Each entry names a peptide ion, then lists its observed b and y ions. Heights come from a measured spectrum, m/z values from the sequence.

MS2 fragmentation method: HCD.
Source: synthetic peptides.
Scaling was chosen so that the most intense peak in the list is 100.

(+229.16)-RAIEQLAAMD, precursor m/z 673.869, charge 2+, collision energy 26
265.085 <15> [y2]
336.122 <3> [y3]
386.271 <2> [b1]
407.159 <2> [y4]
414.250 <8> [b5^2]
470.793 <18> [b6^2]
506.311 <55> [b7^2]
541.830 <100> [b8^2]
570.393 <2> [b3]
607.350 <44> [b9^2]
648.302 <1> [y6]
699.435 <4> [b4]
827.494 <3> [b5]
940.578 <4> [b6]
1011.615 <9> [b7]
1082.652 <13> [b8]

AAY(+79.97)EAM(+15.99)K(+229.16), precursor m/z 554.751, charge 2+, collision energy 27
143.081 <21> [b2]
376.276 <94> [y1]
386.111 <83> [b3]
483.714 <42> [y5^2]
515.154 <61> [b4]
519.232 <27> [y6^2]
523.311 <74> [y2]
586.191 <33> [b5]
594.348 <100> [y3]
723.391 <56> [y4]
966.421 <17> [y5]

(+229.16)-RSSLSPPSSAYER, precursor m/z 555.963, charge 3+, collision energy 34
175.119 <33> [y1]
193.639 <5> [b1^2]
237.155 <3> [b2^2]
280.671 <17> [b3^2]
304.162 <3> [y2]
337.213 <5> [b4^2]
380.729 <21> [b5^2]
386.271 <4> [b1]
405.193 <13> [y7^2]
429.256 <12> [b6^2]
453.719 <22> [y8^2]
467.225 <5> [y3]
477.782 <4> [b7^2]
521.298 <7> [b8^2]
538.262 <6> [y4]
560.335 <6> [b3]
564.814 <14> [b9^2]
600.333 <11> [b10^2]
625.294 <17> [y5]
673.419 <7> [b4]
681.864 <3> [b11^2]
712.326 <38> [y6]
746.386 <3> [b12^2]
760.451 <15> [b5]
809.379 <100> [y7]
906.432 <28> [y8]
993.464 <7> [y9]
1106.548 <2> [y10]
1128.621 <1> [b9]
1193.580 <2> [y11]
1199.658 <2> [b10]
1280.612 <1> [y12]

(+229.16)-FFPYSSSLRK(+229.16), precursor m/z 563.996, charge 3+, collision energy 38
266.692 <2> [y2^2]
323.234 <8> [y3^2]
366.750 <6> [y4^2]
376.276 <56> [y1]
377.239 <57> [b1]
410.266 <6> [y5^2]
453.782 <5> [y6^2]
524.307 <100> [b2]
532.377 <1> [y2]
535.314 <6> [y7^2]
583.840 <74> [y8^2]
621.360 <3> [b3]
645.461 <1> [y3]
657.374 <50> [y9^2]
732.493 <1> [y4]
784.423 <12> [b4]
819.525 <2> [y5]
871.455 <6> [b5]
906.557 <3> [y6]
958.487 <3> [b6]
1045.519 <3> [b7]
1069.620 <2> [y7]
1158.603 <3> [b8]
1166.673 <14> [y8]
1313.741 <2> [y9]
1314.704 <1> [b9]

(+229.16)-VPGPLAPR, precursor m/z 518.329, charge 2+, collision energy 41
175.119 <7> [y1]
272.172 <10> [y2]
277.176 <2> [y5^2]
329.239 <34> [b1]
343.209 <4> [y3]
426.291 <1> [b2]
456.293 <2> [y4]
483.313 <25> [b3]
553.346 <5> [y5]
610.367 <9> [y6]
693.450 <9> [b5]
707.420 <100> [y7]
764.487 <6> [b6]

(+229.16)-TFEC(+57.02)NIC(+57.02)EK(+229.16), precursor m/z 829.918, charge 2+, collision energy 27
331.218 <87> [b1]
376.276 <100> [y1]
478.286 <40> [b2]
505.318 <25> [y2]
607.329 <64> [b3]
665.349 <67> [y3]
767.360 <22> [b4]
778.433 <24> [y4]
881.402 <37> [b5]
892.476 <22> [y5]
994.487 <25> [b6]
1052.507 <33> [y6]
1154.517 <10> [b7]
1181.549 <14> [y7]
1283.560 <17> [b8]
1328.618 <18> [y8]

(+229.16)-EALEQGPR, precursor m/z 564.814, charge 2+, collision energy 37
175.119 <61> [y1]
272.172 <17> [y2]
329.193 <14> [y3]
359.213 <50> [b1]
430.250 <57> [b2]
457.252 <89> [y4]
543.334 <80> [b3]
586.294 <8> [y5]
672.377 <100> [b4]
699.378 <24> [y6]
770.416 <71> [y7]
800.435 <57> [b5]
857.457 <53> [b6]

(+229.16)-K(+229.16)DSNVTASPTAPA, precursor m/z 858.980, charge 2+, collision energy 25
187.108 <14> [y2]
258.145 <3> [y3]
456.245 <13> [y5]
543.277 <3> [y6]
552.327 <1> [b6^2]
587.845 <4> [b7^2]
631.361 <20> [b8^2]
702.455 <2> [b2]
730.411 <20> [b10^2]
765.930 <100> [b11^2]
1002.598 <2> [b5]
1103.646 <3> [b6]
1174.683 <4> [b7]
1261.715 <13> [b8]
1459.816 <2> [b10]
1530.853 <7> [b11]

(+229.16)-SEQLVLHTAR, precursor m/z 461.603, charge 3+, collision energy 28
175.119 <9> [y1]
242.635 <46> [y4^2]
246.156 <7> [y2]
299.177 <30> [y5^2]
317.202 <2> [b1]
347.204 <41> [y3]
348.711 <11> [y6^2]
405.253 <3> [y7^2]
446.245 <18> [b2]
484.263 <100> [y4]
518.803 <5> [b7^2]
569.327 <2> [b8^2]
574.303 <88> [b3]
597.347 <96> [y5]
604.845 <1> [b9^2]
687.387 <78> [b4]
696.415 <24> [y6]
786.456 <35> [b5]
809.499 <4> [y7]
899.540 <12> [b6]

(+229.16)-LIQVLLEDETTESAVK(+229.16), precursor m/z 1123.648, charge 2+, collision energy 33
343.254 <79> [b1]
376.276 <91> [y1]
456.338 <65> [b2]
475.344 <35> [y2]
546.381 <26> [y3]
584.397 <100> [b3]
633.413 <44> [y4]
683.465 <84> [b4]
762.456 <13> [y5]
796.549 <84> [b5]
863.504 <17> [y6]
909.633 <45> [b6]
964.551 <24> [y7]
1038.676 <30> [b7]
1093.594 <33> [y8]
1153.703 <31> [b8]
1208.621 <25> [y9]
1282.746 <18> [b9]
1337.663 <30> [y10]
1450.747 <24> [y11]
1563.832 <23> [y12]
1613.884 <5> [b12]
1662.900 <8> [y13]

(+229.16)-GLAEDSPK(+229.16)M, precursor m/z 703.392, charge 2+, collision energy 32
287.192 <14> [b1]
400.276 <19> [b2]
471.313 <12> [b3]
600.355 <19> [b4]
604.369 <34> [y3]
628.866 <25> [b8^2]
691.401 <96> [y4]
715.382 <100> [b5]
802.414 <31> [b6]
806.428 <15> [y5]
935.471 <15> [y6]
1006.508 <20> [y7]
1119.592 <6> [y8]

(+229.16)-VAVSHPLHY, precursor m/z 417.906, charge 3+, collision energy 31
182.081 <16> [y1]
265.142 <5> [y4^2]
319.140 <56> [y2]
329.239 <18> [b1]
333.672 <4> [y5^2]
362.221 <35> [b5^2]
377.188 <1> [y6^2]
400.276 <57> [b2]
410.748 <10> [b6^2]
432.224 <9> [y3]
467.290 <16> [b7^2]
499.344 <58> [b3]
529.277 <37> [y4]
535.819 <3> [b8^2]
586.376 <100> [b4]
666.336 <2> [y5]
723.435 <28> [b5]
753.368 <3> [y6]
820.488 <1> [b6]
923.473 <2> [y8]
933.572 <6> [b7]

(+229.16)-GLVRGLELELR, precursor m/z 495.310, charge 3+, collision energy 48
175.119 <100> [y1]
287.192 <37> [b1]
288.203 <97> [y2]
328.226 <9> [b4^2]
356.737 <6> [b5^2]
400.276 <76> [b2]
413.279 <11> [b6^2]
417.246 <11> [y3]
477.800 <67> [b7^2]
493.293 <1> [y8^2]
499.344 <25> [b3]
530.330 <20> [y4]
534.342 <8> [b8^2]
598.864 <8> [b9^2]
599.369 <7> [y10^2]
659.372 <13> [y5]
772.456 <6> [y6]
829.478 <15> [y7]
954.593 <3> [b7]

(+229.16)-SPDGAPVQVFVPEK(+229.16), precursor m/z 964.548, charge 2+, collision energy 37
317.202 <26> [b1]
376.276 <34> [y1]
505.318 <4> [y2]
529.282 <36> [b3]
586.303 <15> [b4]
602.371 <100> [y3]
657.341 <46> [b5]
701.440 <15> [y4]
754.393 <4> [b6]
848.508 <12> [y5]
853.462 <12> [b7]
947.576 <7> [y6]
981.520 <20> [b8]
1075.635 <3> [y7]
1080.589 <13> [b9]
1227.657 <13> [b10]
1271.756 <6> [y9]
1326.725 <7> [b11]
1399.815 <2> [y11]
1611.894 <1> [y13]